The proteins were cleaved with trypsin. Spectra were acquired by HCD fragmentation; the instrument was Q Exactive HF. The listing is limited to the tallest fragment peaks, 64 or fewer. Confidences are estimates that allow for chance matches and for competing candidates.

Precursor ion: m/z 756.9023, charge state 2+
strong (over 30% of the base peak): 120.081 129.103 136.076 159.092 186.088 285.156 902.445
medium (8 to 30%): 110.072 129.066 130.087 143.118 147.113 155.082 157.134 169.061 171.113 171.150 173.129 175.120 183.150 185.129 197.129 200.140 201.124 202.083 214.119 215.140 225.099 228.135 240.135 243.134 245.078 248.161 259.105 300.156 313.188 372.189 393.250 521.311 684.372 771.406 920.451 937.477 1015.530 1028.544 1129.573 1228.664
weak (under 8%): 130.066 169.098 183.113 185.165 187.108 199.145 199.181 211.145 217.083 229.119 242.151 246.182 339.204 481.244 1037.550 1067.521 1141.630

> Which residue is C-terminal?
Lysine (K).

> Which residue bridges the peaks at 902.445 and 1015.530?
The gap amounts to 113.085; the matching residue is leucine or isoleucine (L/I) at residue mass 113.084.

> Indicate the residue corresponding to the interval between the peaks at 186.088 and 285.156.
The interval measures 99.068 and matches valine (V), residue mass 99.068.

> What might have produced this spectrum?
GQVVNIMSYGAFVK
P(correct): 0.99
Other possibilities: n/a

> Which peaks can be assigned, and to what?
120.081 = imm(F) | 129.066 = int. GA | 129.103 = y1-H2O | 130.087 = y1-NH3 | 136.076 = imm(Y) | 147.113 = y1 | 169.061 = b2-NH3 | 171.150 = int. VV-CO | 186.088 = b2 | 199.145 = int. VV | 200.140 = int. QV-CO | 214.119 = int. VN | 228.135 = int. QV | 246.182 = y2 | 285.156 = b3 | 313.188 = int. VVN | 393.250 = y3 | 481.244 = b5-NH3 | 521.311 = y5 | 684.372 = y6 | 771.406 = y7 | 902.445 = y8 | 1015.530 = y9 | 1129.573 = y10

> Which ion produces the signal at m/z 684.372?
m/z 684.372 is labelled y6, which refers to the last 6 residues (YGAFVK), charge 1+.

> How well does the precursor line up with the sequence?
From the calculated m/z, 756.8976, an error of +6.2 ppm follows.

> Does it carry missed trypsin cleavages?
None.